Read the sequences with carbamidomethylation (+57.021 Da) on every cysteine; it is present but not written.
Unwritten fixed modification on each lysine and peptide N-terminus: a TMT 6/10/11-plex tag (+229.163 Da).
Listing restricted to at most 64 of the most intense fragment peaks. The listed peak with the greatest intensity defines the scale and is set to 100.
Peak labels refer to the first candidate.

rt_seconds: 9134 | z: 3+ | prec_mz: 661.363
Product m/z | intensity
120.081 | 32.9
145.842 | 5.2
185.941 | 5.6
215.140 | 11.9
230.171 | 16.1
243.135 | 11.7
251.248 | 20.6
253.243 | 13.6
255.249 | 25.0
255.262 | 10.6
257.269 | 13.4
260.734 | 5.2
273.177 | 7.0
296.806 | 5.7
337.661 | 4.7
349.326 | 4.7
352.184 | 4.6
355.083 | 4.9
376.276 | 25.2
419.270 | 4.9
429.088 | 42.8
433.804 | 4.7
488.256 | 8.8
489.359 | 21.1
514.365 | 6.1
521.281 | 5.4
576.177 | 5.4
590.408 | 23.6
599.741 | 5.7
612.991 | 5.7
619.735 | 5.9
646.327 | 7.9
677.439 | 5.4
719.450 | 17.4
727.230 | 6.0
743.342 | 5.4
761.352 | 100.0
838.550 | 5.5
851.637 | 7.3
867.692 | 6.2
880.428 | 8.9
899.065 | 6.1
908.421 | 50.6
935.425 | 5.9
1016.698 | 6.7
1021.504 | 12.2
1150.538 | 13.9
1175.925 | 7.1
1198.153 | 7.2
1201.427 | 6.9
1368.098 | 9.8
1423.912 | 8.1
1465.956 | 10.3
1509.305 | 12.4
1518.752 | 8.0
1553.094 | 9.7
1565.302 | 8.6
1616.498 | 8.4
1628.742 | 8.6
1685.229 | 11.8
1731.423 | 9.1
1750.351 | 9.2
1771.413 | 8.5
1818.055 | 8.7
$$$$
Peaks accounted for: imm. F at 120.081 | TI internal at 215.140 | cleaved tag at 230.171 | LE internal at 243.135 | y1 at 376.276 | b2 at 488.256 | y2 at 489.359 | y3 at 590.408 | b4 at 646.327 | y4 at 719.450 | b5-H2O at 743.342 | b5 at 761.352 | a6 at 880.428 | b6 at 908.421 | b7 at 1021.504 | b8 at 1150.538
Call: EEASDFLELETIK
How sure: 99%
Alternative assignments: none close
Modified residues: only the fixed ones; Chemical formula: C83[13C]8H146N16[15N]2O30; Calculated mass: 1981.0661 Da; Matched intensity: 47%; Cleavages seen: 10 of 12; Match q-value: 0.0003; Precursor neutral mass: 1981.067 Da; Order not shown by the fragments: E1-E2, A3-S4

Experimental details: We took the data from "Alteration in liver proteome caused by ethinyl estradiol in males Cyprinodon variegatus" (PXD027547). Sample source (organism): Cyprinodon variegatus. Experimental condition: run type: fraction series; material: liver; sex: male; TMT mix: 5 ethinyl estradiol 100 ng/L pools and 5 solvent control (DMSO) pools; time: 7 days exposure. Digestion of the proteins employed trypsin. MS instrument: LTQ Orbitrap Elite.